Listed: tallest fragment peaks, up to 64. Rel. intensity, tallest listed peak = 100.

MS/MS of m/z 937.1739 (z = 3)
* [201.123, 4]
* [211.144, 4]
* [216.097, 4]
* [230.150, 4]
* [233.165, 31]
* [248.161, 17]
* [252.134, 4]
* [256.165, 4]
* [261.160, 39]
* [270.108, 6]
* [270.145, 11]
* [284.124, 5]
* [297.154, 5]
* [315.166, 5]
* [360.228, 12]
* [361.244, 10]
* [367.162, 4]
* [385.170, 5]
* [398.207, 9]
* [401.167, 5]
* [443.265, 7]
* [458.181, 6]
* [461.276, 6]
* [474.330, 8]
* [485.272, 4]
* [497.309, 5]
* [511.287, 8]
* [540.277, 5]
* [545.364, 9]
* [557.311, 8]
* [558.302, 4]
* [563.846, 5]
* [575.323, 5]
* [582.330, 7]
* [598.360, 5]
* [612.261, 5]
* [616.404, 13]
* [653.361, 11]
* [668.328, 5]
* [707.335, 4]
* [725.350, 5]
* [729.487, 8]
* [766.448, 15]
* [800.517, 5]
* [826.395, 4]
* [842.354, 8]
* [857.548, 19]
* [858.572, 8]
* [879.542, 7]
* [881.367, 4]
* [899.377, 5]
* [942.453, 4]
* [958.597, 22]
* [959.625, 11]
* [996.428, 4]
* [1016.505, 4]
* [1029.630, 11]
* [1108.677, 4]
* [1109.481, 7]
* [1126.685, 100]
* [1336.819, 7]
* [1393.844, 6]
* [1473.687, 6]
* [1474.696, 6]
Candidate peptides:
#1 FIVTNPDATGPSTDGPLPATGAIAALITK - 99%
Monoisotopic mass: 2808.4909 Da; Explained intensity: 75%; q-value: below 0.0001; Order not fixed by the main ion series: F1-I2, P6-G10, P11-D14, P16-L17, T28-K29
Labelled peaks:
248.161	y_2
361.244	y_3
474.330	y_4
545.364	y_5
616.404	y_6
729.487	y_7
800.517	y_8
857.548	y_9
958.597	y_10
1029.630	y_11
1126.685	y_12
563.846	y_12²⁺
1336.819	y_14
1393.844	y_15
261.160	b_2
360.228	b_3
461.276	b_4
575.323	b_5
1016.505	b_10
1473.687	b_15
230.150	y_2-H2O
1108.677	y_12-H2O
443.265	b_4-H2O
557.311	b_5-H2O
942.453	b_9-NH3
233.165	a_2
201.123	int VT
211.144	int PL
216.097	int TN
252.134	int PAT-H2O
256.165	int AIA
270.108	int DGP
270.145	int PAT
284.124	int PDA
297.154	int VTN-H2O
315.166	int VTN
385.170	int PDAT
401.167	int PSTD
511.287	int PATGAI
1474.696	b_15+i

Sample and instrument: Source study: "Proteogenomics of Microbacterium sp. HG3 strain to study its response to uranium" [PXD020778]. Species: Microbacterium sp. Sample details: strain: HG3. Enzyme used for proteolysis: trypsin. Data were collected on Q Exactive HF.